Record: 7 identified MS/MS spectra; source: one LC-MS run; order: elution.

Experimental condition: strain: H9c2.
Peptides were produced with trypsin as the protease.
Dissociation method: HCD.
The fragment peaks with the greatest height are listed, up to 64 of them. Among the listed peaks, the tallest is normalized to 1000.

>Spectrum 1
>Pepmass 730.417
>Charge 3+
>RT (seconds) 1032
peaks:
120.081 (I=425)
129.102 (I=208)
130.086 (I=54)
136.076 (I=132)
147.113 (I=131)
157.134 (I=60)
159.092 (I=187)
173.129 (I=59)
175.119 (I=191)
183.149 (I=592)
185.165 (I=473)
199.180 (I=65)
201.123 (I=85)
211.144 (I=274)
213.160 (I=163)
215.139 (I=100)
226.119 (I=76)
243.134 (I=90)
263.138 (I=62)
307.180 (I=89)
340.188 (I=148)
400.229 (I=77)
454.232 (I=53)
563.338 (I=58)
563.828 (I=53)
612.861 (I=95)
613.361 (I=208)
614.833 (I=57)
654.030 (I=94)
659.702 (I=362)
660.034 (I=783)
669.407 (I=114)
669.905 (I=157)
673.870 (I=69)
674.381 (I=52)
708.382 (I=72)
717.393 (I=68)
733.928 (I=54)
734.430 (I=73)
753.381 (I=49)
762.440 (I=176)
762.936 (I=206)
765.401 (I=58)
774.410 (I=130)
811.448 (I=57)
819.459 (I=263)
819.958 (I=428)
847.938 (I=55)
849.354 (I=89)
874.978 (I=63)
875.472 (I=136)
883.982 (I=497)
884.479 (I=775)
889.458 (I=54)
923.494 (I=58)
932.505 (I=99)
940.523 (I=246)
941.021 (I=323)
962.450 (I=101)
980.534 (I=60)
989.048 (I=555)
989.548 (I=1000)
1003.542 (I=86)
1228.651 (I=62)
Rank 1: IVPLENGEIVVSLVNGRPGAR (prob. 99%)
Peak assignments: 175.12 [y1]; 400.23 [y4]; 613.36 [y6]; 307.18 [y6^2]; 563.34 [y11^2]; 612.86 [y12^2]; 669.41 [y13^2]; 733.93 [y14^2]; 762.44 [y15^2]; 819.46 [y16^2]; 883.98 [y17^2]; 940.52 [y18^2]; 989.05 [y19^2]; 659.70 [y19^3]; 213.16 [b2]; 874.98 [y17-H2O^2]; 875.47 [y17-NH3^2]; 980.53 [y19-NH3^2]; 185.17 [a2]; 226.12 [int. PGA]; 340.19 [int. PLE]; 454.23 [int. PLEN]; 660.03 [y19^3+i]; 669.91 [y13^2+i]; 734.43 [y14^2+i]; 762.94 [y15^2+i]; 819.96 [y16^2+i]; 884.48 [y17^2+i]; 941.02 [y18^2+i]; 989.55 [y19^2+i]

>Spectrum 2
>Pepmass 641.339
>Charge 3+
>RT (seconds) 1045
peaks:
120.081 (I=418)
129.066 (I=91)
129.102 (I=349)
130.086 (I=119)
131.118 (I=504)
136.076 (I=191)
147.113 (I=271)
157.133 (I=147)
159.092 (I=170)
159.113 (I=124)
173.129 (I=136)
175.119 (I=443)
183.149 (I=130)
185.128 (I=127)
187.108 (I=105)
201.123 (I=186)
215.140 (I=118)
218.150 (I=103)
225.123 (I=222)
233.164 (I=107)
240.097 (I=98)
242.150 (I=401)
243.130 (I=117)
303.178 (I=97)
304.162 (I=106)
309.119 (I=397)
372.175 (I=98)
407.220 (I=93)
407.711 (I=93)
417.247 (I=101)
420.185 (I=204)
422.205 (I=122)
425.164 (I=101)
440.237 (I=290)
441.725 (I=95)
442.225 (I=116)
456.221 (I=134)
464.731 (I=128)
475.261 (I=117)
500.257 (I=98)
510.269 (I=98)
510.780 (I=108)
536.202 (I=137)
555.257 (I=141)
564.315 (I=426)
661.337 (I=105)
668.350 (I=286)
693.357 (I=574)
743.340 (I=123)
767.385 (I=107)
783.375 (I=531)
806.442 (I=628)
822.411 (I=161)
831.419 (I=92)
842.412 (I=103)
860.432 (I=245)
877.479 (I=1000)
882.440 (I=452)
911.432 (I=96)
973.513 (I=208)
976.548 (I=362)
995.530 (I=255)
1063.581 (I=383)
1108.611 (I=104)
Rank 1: QM[Oxidation]KLENVSVALEFLER (prob. 99%)
Peak assignments: 175.12 [y1]; 304.16 [y2]; 417.25 [y3]; 564.32 [y4]; 693.36 [y5]; 806.44 [y6]; 877.48 [y7]; 976.55 [y8]; 1063.58 [y9]; 500.26 [b4-NH3]; 743.34 [b6-NH3]; 372.18 [b6-NH3^2]; 842.41 [b7-NH3]; 464.73 [b8-H2O^2]; 120.08 [Imm-F]

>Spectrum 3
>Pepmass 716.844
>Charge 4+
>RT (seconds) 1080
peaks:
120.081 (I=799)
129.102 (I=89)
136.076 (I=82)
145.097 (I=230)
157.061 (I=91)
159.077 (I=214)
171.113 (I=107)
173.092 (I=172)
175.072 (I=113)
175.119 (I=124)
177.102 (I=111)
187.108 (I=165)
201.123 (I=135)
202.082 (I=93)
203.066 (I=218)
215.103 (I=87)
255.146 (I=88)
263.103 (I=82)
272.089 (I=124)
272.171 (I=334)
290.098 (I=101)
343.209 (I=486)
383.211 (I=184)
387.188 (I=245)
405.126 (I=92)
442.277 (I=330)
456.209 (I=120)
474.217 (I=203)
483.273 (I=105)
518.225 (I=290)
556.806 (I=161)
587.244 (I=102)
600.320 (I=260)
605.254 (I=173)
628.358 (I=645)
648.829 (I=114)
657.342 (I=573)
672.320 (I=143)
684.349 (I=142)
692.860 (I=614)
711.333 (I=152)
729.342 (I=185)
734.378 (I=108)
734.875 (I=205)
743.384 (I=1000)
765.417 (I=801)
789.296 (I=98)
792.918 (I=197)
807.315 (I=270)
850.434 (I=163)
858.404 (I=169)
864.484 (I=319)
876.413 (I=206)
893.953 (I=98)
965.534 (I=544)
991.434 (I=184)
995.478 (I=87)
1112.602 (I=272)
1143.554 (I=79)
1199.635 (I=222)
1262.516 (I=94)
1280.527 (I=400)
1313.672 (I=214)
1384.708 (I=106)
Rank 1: TGLDSPTGFDSSDVTANSFTVHWVAPR (prob. 99%)
Peak assignments: 175.12 [y1]; 272.17 [y2]; 343.21 [y3]; 442.28 [y4]; 628.36 [y5]; 765.42 [y6]; 383.21 [y6^2]; 864.48 [y7]; 965.53 [y8]; 483.27 [y8^2]; 1112.60 [y9]; 556.81 [y9^2]; 1199.64 [y10]; 600.32 [y10^2]; 1313.67 [y11]; 657.34 [y11^2]; 1384.71 [y12]; 692.86 [y12^2]; 743.38 [y13^2]; 792.92 [y14^2]; 850.43 [y15^2]; 893.95 [y16^2]; 159.08 [b2]; 387.19 [b4]; 474.22 [b5]; 672.32 [b7]; 729.34 [b8]; 876.41 [b9]; 991.43 [b10]; 1280.53 [b13]; 255.15 [y2-NH3]; 648.83 [y11-NH3^2]; 684.35 [y12-NH3^2]; 734.38 [y13-H2O^2]; 734.88 [y13-NH3^2]; 456.21 [b5-H2O]; 711.33 [b8-H2O]; 858.40 [b9-H2O]; 1262.52 [b13-H2O]; 145.10 [int. TA-CO]; 157.06 [int. SS-H2O]; 171.11 [int. GL]; 173.09 [int. TA]; 175.07 [int. SS]; 187.11 [int. DV-CO]; 201.12 [int. VT]; 202.08 [int. NS]; 203.07 [int. DS]; 215.10 [int. DV]; 263.10 [int. FD]; 272.09 [int. DSS-H2O]; 290.10 [int. DSS]; 405.13 [int. DSSD]; 518.23 [int. PTGFD]; 605.25 [int. PTGFDS]; 120.08 [Imm-F]

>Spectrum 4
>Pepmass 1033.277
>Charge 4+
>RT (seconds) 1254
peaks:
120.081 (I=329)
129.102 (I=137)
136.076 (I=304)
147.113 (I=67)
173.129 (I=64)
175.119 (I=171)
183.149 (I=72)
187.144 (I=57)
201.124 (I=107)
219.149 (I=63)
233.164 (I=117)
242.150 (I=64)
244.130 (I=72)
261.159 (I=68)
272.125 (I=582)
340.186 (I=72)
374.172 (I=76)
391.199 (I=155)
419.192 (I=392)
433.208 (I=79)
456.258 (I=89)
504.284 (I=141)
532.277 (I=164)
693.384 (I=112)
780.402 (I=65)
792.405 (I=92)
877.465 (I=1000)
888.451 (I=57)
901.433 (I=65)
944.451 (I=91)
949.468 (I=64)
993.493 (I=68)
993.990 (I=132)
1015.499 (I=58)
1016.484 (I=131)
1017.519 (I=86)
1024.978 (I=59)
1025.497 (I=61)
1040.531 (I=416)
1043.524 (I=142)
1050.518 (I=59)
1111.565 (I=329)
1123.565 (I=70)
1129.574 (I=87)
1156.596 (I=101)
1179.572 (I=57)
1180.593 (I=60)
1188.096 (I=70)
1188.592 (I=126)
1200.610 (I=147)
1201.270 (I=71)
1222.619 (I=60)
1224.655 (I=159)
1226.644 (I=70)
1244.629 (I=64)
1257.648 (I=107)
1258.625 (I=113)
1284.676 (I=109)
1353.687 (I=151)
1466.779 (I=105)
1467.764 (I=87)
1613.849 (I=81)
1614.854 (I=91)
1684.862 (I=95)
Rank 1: GDVFIPYESRPDVVLQGNQMSIAFLELAYPSPGQVHR (prob. 99%)
Peak assignments: 175.12 [y1]; 693.38 [y6]; 780.40 [y7]; 877.47 [y8]; 1040.53 [y9]; 1111.57 [y10]; 1224.66 [y11]; 1353.69 [y12]; 1466.78 [y13]; 1613.85 [y14]; 1684.86 [y15]; 1129.57 [y20^2]; 272.13 [b3]; 419.19 [b4]; 532.28 [b5]; 792.41 [b7]; 993.99 [b18^2]; 1123.57 [b20^2]; 244.13 [a3]; 391.20 [a4]; 504.28 [a5]; 173.13 [int. SI-CO]; 201.12 [int. SI]; 233.16 [int. FI-CO]; 242.15 [int. LQ]; 261.16 [int. FI]; 120.08 [Imm-F]; 136.08 [Imm-Y]; 1614.85 [y14+i]

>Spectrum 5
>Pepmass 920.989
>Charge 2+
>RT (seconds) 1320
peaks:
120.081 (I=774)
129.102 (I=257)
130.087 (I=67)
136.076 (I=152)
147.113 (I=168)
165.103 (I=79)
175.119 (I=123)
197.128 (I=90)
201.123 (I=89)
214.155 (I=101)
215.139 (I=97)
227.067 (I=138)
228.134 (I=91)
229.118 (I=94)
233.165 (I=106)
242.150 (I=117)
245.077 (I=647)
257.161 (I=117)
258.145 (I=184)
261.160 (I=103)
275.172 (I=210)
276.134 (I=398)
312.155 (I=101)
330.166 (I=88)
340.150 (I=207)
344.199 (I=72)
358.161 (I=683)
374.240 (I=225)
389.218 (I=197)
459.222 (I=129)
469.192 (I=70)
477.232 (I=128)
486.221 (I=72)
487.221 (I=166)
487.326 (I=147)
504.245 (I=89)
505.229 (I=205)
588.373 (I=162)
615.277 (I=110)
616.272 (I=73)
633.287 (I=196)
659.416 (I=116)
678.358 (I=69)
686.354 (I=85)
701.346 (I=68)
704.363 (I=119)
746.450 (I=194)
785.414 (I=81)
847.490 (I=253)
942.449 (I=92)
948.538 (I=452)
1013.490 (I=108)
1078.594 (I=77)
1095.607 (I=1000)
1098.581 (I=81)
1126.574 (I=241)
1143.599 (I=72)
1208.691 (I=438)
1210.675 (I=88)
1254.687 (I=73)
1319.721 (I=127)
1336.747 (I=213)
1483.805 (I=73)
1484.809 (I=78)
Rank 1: EDLFQIFTTSATLVQK (prob. 99%)
Peak assignments: 147.11 [y1]; 275.17 [y2]; 374.24 [y3]; 487.33 [y4]; 588.37 [y5]; 659.42 [y6]; 746.45 [y7]; 847.49 [y8]; 948.54 [y9]; 1095.61 [y10]; 1208.69 [y11]; 1336.75 [y12]; 1483.81 [y13]; 245.08 [b2]; 358.16 [b3]; 505.23 [b4]; 633.29 [b5]; 129.10 [y1-H2O]; 130.09 [y1-NH3]; 257.16 [y2-H2O]; 258.15 [y2-NH3]; 1319.72 [y12-NH3]; 227.07 [b2-H2O]; 340.15 [b3-H2O]; 487.22 [b4-H2O]; 615.28 [b5-H2O]; 330.17 [a3]; 477.23 [a4]; 197.13 [int. TL-H2O]; 201.12 [int. DL-CO]; 214.16 [int. QI-CO]; 215.14 [int. TL]; 228.13 [int. VQ]; 229.12 [int. DL]; 233.17 [int. LF-CO]; 242.15 [int. QI]; 261.16 [int. LF]; 276.13 [int. FQ]; 389.22 [int. LFQ]; 504.25 [int. DLFQ]; 120.08 [Imm-F]; 1484.81 [y13+i]

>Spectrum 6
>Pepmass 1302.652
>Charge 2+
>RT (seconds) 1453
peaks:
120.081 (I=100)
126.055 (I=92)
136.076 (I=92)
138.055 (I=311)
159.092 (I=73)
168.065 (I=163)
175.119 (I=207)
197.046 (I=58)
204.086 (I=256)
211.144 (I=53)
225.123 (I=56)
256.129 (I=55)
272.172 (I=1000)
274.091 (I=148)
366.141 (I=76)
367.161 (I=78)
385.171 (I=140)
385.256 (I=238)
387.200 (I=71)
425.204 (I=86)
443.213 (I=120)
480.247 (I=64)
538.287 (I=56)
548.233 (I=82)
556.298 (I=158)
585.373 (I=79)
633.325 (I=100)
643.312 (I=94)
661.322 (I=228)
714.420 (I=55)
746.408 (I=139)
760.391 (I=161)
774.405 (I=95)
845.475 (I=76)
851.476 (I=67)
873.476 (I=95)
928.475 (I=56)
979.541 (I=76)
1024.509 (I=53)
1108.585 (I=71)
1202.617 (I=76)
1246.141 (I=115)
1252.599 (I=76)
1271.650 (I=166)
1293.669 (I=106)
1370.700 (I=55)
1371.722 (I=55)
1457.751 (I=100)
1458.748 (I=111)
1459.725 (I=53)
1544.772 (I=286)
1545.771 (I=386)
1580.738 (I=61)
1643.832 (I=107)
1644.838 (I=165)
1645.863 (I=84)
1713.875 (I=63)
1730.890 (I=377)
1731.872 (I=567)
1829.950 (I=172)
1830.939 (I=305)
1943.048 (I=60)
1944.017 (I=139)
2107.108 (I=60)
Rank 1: ELEALIQNLDNVVEDYM[Oxidation]LVDPR (prob. 90%)
Peak assignments: 175.12 [y1]; 272.17 [y2]; 387.20 [y3]; 1252.60 [y10]; 1580.74 [y13]; 443.21 [b4]; 556.30 [b5]; 225.12 [b2-H2O]; 425.20 [b4-H2O]; 538.29 [b5-H2O]; 136.08 [Imm-Y]

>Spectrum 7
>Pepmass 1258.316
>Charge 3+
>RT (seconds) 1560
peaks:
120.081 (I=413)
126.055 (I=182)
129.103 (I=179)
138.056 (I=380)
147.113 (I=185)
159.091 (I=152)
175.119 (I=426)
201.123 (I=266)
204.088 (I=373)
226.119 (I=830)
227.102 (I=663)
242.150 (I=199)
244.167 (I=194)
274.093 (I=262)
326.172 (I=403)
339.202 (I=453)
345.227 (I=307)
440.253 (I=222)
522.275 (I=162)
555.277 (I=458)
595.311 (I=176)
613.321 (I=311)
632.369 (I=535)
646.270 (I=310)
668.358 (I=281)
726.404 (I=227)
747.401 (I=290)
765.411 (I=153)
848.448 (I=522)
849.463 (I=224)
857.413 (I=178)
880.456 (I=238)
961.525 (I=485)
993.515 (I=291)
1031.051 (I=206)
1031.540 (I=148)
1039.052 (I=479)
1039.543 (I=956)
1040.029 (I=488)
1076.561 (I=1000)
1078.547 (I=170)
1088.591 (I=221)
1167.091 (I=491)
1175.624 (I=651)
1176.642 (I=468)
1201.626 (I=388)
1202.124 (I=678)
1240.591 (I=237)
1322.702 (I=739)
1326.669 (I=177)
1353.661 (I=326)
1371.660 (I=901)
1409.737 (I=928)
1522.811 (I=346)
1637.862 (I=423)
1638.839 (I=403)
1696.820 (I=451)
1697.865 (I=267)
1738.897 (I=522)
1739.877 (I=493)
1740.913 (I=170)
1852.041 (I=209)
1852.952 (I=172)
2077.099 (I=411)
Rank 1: DDKESAPISDTVIPEVPQLTDLSFVDITDSSIGLR (prob. 90%)
Peak assignments: 175.12 [y1]; 345.23 [y3]; 632.37 [y6]; 747.40 [y7]; 848.45 [y8]; 961.53 [y9]; 1076.56 [y10]; 1175.62 [y11]; 1322.70 [y12]; 1409.74 [y13]; 1522.81 [y14]; 1637.86 [y15]; 1738.90 [y16]; 2077.10 [y19]; 1039.05 [y19^2]; 1088.59 [y20^2]; 1201.63 [y22^2]; 646.27 [b6]; 1371.66 [b13]; 1696.82 [b16]; 1240.59 [b12-H2O]; 1353.66 [b13-H2O]; 201.12 [int. IS]; 226.12 [int. PQ]; 227.10 [int. PE]; 242.15 [int. QL]; 326.17 [int. PEV]; 339.20 [int. PQL]; 440.25 [int. PQLT]; 555.28 [int. PQLTD]; 613.32 [int. PISDTV]; 120.08 [Imm-F]; 1202.12 [y22^2+i]